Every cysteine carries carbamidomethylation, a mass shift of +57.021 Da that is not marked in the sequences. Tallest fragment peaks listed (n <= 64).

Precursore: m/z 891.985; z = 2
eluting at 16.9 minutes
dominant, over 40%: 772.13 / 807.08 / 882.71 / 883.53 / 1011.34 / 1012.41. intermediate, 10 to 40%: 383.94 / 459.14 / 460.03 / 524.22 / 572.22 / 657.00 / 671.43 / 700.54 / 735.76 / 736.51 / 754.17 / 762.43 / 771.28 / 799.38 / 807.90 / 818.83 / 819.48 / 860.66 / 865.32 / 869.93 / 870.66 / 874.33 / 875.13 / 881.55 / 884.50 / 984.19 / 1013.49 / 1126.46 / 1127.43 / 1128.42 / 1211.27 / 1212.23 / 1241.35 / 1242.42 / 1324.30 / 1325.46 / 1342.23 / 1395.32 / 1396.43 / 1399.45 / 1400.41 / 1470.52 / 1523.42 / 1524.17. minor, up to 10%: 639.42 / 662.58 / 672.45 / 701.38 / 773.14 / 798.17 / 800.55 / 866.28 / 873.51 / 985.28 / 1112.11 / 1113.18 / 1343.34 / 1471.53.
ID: AVAAAGTDDPDKVIAQLK 99%
Chemical formula: C77H131N21O27
Calculated monoisotopic mass: 1781.9523 Da
Cleavages seen: 13 of 17
Residues whose order the peaks leave open: A1-V2, G6-T7, P10-D11, L17-K18
Fragment matches: 1011.34 y9, 882.71 precursor-H2O 2+, 772.13 b9, 1012.41 y9 M+1, 807.08 y16 2+, 1324.30 b14, 1399.45 y13, 1325.46 b14 M+1, 1126.46 y10, 799.38 y7, 1211.27 b13, 771.28 y15 2+, 735.76 y14 2+, 459.14 y4, 1127.43 y10 M+1, 754.17 b9-H2O, 1395.32 b15, 1523.42 b16, 1212.23 b13 M+1, 1400.41 y13 M+1, 1241.35 y11, 1396.43 b15 M+1, 984.19 b11, 657.00 b8, 1242.42 y11 M+1, 572.22 y5, 383.94 b5, 1470.52 y14, 773.14 b9 M+1, 800.55 y7 M+1, 1471.53 y14 M+1, 1112.11 b12, 985.28 b11 M+1

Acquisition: Digested with trypsin. MS instrument: LTQ Orbitrap. The fragment scans are low resolution (about ±0.5 m/z).